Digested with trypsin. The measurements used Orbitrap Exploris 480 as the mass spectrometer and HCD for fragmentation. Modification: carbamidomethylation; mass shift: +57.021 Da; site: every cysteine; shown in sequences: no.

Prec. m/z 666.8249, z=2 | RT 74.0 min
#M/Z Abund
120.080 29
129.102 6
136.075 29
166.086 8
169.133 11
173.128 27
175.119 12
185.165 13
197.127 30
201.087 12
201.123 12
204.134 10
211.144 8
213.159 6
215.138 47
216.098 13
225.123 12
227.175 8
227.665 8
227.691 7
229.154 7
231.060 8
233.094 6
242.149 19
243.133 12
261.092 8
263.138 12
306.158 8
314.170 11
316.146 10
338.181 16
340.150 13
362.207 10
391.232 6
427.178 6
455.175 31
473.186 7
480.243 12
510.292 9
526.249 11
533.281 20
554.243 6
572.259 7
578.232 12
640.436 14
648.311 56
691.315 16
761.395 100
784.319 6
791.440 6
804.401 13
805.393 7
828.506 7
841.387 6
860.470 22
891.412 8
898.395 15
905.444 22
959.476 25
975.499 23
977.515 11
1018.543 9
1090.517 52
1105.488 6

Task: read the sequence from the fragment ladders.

From precursor m/z 666.8249 and charge 2+, the neutral mass comes to 1331.635 Da.

y series (read from the C-terminus; start 19.018, water plus a proton):
y1 175.119: +156.101 = R
y2 306.158: +131.039 = M
y4 533.281: +227.123 = a gap consistent with A + R, or L/I + N, or Q + V
y5 648.311: +115.030 = D
y6 761.395: +113.084 = L/I
y7 860.470: +99.075 = V
y9 1090.517: +230.047 = maybe D + D
MH+ - last y ion: 242.13 = a gap consistent with E + L/I, or K + N

b series, N-terminal end first, starting from the mass of a proton (1.007):
b2 243.133: +242.126 = a gap consistent with E + L/I, or K + N
b4 473.186: +230.053 = maybe D + D
b5 572.259: +99.073 = V

That gives [gap 242.126][gap 230.053]VLD[gap 227.123]MR; these steps do not settle the rest. Each L may be isoleucine.

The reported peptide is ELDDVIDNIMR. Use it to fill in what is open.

EL accounts for the 242.126 gap (calc. 242.127).
DD accounts for the 230.053 gap (calc. 230.054).
NI accounts for the 227.123 gap (calc. 227.127).
The peptide's calculated mass is 1331.639 Da.

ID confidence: 0.99
Identified fragments:
175.119,y1
185.165,int VI-CO
213.159,int VI
215.138,a2
225.123,b2-H2O
231.060,int DD
243.133,b2
306.158,y2
316.146,y5-NH3(2+)
340.150,b3-H2O
455.175,b4-H2O
473.186,b4
533.281,y4
554.243,b5-H2O
572.259,b5
648.311,y5
761.395,y6
860.470,y7
1090.517,y9